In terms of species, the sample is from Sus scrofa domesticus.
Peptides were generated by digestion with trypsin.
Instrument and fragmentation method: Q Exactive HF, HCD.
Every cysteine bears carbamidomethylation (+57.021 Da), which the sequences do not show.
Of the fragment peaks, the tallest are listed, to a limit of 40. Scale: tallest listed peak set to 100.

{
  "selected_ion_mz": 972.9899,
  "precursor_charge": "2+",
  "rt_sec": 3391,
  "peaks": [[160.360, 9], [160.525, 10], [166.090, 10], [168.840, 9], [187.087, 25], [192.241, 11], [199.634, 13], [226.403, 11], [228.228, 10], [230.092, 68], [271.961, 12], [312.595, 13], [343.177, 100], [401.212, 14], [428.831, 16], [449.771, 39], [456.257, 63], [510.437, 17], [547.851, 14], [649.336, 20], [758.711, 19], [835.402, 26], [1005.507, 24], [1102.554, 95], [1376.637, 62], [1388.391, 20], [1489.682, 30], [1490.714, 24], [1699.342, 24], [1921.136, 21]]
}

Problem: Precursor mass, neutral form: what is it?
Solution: Neutral mass: 1943.965 Da; formula: (m/z − 1.00728) × 2.

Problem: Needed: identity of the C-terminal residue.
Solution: R, arginine.

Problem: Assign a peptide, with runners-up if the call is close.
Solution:
  [+43.0058]-WLLLCNPGLADTIMER [strong, 90%]

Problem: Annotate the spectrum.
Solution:
230.092,b1
343.177,b2
456.257,b3
649.336,y5
835.402,y7
1005.507,y9
1102.554,y10
1376.637,y12